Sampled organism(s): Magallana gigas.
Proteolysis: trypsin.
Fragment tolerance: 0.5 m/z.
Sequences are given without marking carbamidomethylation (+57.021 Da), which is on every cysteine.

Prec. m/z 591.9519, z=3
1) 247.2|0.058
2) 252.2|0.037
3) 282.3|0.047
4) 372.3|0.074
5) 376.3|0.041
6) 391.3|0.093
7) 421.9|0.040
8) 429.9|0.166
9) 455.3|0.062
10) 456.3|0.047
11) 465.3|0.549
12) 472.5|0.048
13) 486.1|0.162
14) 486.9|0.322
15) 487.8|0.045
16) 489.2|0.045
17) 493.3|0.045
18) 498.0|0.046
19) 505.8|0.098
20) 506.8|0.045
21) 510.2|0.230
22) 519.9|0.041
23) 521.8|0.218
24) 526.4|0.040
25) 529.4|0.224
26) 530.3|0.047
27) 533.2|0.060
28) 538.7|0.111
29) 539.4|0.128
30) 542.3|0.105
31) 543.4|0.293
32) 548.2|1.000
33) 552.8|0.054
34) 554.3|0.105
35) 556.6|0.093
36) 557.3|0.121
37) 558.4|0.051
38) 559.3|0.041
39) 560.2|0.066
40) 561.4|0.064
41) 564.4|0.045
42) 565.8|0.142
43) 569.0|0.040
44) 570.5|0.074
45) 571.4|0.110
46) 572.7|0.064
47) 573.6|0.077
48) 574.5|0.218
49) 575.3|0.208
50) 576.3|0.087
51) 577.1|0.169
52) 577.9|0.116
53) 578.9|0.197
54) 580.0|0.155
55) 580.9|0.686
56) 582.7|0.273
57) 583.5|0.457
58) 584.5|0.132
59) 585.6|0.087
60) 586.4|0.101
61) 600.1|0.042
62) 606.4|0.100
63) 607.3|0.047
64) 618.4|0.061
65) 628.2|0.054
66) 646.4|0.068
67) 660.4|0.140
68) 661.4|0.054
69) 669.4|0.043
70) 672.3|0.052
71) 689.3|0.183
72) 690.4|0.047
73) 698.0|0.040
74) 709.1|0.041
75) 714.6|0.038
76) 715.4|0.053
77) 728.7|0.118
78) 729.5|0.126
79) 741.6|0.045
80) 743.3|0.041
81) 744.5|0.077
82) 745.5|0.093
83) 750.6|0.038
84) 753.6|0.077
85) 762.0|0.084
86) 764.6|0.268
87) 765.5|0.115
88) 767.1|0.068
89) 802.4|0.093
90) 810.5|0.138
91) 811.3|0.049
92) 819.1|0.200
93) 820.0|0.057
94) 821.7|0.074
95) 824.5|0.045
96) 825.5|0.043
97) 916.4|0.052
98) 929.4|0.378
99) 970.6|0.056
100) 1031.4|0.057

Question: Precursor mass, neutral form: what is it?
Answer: With 1.00728 as the proton mass, (m/z − 1.00728) × 3 = 1772.834 Da.

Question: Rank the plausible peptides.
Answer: {"HNQIIHDNIAYHANN": "firm, 99%"}

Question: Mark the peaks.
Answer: 548.2 b14³⁺, 486.9 b8²⁺, 543.4 b9²⁺, 764.6 b13²⁺, 510.2 b13³⁺, 819.1 y14²⁺, 578.9 b10²⁺, 689.3 y6, 429.9 b7²⁺, 660.4 b11²⁺, 728.7 b12²⁺, 606.4 b5, 802.4 y7, 762.0 y13²⁺, 455.3 y4, 618.4 y5, 1031.4 y9, 916.4 y8, 690.4 y6 isotope, 607.3 b5 isotope, 493.3 b4, 743.3 b6, 698.0 y12²⁺, 252.2 b2